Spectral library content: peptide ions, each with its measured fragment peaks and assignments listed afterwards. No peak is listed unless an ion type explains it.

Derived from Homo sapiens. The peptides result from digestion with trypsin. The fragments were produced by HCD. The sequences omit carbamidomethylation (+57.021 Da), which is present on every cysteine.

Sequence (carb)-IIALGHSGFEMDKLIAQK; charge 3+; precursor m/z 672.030
101.071 / 10 <imm. Q>; 102.055 / 12 <imm. E>; 104.053 / 9 <imm. M>; 110.071 / 22 <imm. H>; 120.081 / 61 <imm. F>; 129.102 / 100 <a1+>; 130.086 / 9 <y1-NH3+>; 147.113 / 16 <y1+>; 157.097 / 47 <b1+>; 157.133 / 9 <internal-IA-CO>
185.128 / 7 <internal-IA>; 195.088 / 10 <internal-GH>; 199.180 / 17 <internal-LI-CO>; 227.175 / 11 <internal-LI>; 258.144 / 7 <y2-NH3+>; 270.181 / 35 <b2+>; 341.218 / 24 <b3+>; 346.209 / 13 <y3+>; 459.294 / 7 <y4+>; 582.304 / 6 <y16+++>
582.640 / 8 <y16+++ isotope>; 683.854 / 5 <y12++>; 752.392 / 7 <y13++>; 780.893 / 17 <y14++>; 837.442 / 17 <y15++>; 872.953 / 21 <y16++>; 929.492 / 9 <y17++>
P(correct): 99%

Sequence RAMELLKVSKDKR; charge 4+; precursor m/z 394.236
102.055 / 43 <imm. E>; 104.053 / 31 <imm. M>; 112.087 / 18 <imm. R-NH3>; 175.119 / 100 <y1+>; 228.145 / 16 <b2+>; 303.214 / 91 <y2+>; 359.185 / 36 <b3+>; 366.722 / 22 <y6++>; 389.733 / 20 <prec-H2O++++>; 389.978 / 27 <prec-NH3++++>
418.241 / 22 <y3+>; 430.770 / 36 <y7++>; 460.234 / 17 <a4+>; 487.311 / 21 <y8++>; 488.228 / 89 <b4+>; 573.321 / 38 <a5+>; 601.312 / 40 <b5+>; 633.367 / 33 <y5+>; 714.396 / 13 <b6+>; 732.437 / 26 <y6+>
P(correct): 99%